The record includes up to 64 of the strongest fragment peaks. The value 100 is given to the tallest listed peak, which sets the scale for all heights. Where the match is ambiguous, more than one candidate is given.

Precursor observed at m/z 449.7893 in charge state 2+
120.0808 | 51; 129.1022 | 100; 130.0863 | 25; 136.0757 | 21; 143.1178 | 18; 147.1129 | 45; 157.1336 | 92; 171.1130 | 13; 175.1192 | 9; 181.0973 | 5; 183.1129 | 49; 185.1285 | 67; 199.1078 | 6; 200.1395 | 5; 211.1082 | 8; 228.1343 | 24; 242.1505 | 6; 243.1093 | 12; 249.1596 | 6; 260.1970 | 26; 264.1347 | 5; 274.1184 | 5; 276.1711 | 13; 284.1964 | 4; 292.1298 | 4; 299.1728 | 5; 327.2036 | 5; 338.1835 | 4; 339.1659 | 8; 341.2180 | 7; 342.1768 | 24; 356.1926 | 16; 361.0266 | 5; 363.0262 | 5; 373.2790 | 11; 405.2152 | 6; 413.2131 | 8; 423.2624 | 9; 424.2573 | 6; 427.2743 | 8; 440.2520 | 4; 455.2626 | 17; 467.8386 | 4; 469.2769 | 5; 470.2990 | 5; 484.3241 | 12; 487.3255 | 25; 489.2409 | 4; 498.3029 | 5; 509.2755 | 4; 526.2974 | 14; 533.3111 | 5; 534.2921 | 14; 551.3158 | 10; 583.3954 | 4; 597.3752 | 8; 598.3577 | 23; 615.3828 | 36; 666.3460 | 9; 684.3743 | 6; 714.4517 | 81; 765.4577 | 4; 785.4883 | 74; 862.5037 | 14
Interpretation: ALNQVILK
Confidence: 95%
Modifications: none | Elemental formula: C41H75N11O11 | Precursor mass error: -0.8 ppm | Intensity explained: 48% | From protein: ATP synthase CF0 subunit B (atpF, A0A6B7IIW8)
What each peak is: y1-18 at 129.10, y1-17 at 130.09, y1 at 147.11, a2 at 157.13, b2 at 185.13, y2 at 260.20, b3 at 299.17, QVI internal at 341.22, NQV internal at 342.18, LNQ internal at 356.19, y3 at 373.28, LNQV internal at 455.26, a5 at 498.30, b5-17 at 509.28, b5 at 526.30, y6 at 714.45

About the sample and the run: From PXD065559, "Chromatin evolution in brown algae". The study surveys histone post-translational modifications across brown algae and an outgroup to trace chromatin evolution. Histones from fertile gametophytes of several species were profiled by mass spectrometry to identify modifications, alongside ChIP-seq and RNA-seq. The sample: organism: Undaria pinnatifida; medium: Provasoli enriched seawater; extract: acid-extracted histones, in-gel trypsin digest; method: Orbitrap Astral, data-dependent acquisition. The proteins underwent trypsin digestion. Precursor fragmentation: HCD.